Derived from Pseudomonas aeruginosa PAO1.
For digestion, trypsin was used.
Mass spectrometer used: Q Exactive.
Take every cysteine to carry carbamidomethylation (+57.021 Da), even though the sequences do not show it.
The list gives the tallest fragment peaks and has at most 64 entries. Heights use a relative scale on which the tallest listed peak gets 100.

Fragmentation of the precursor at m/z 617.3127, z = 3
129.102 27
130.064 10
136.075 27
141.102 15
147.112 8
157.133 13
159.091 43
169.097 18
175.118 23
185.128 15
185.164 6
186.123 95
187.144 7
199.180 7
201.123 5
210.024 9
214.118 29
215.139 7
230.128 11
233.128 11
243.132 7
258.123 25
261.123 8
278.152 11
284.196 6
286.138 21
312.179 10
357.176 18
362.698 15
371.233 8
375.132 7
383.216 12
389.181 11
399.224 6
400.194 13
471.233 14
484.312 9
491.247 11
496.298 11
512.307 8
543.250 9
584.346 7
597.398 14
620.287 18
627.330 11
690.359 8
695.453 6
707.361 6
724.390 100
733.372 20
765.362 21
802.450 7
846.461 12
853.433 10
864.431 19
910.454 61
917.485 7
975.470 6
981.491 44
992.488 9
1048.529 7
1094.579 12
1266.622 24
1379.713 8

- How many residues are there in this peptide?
  Its length is 17 residues.

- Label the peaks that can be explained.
  157.133 [int. AI-CO], 159.091 [imm(W)], 175.118 [y1], 185.128 [int. AI], 186.123 [a2], 214.118 [b2], 230.128 [int. WA-CO], 258.123 [int. WA], 286.138 [int. IGD], 312.179 [y2], 357.176 [int. AIGD], 362.698 [y6^2+], 383.216 [y3], 399.224 [int. IGDL], 400.194 [b3], 471.233 [b4], 491.247 [y9^2+], 496.298 [y4], 627.330 [y5], 690.359 [y13^2+], 707.361 [y6-NH3], 724.390 [y6], 853.433 [y7], 910.454 [y8], 981.491 [y9], 1094.579 [y10], 1266.622 [y12], 1379.713 [y13]

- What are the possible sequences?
  NVWAIGDLAGEPMLAHR
How sure: probable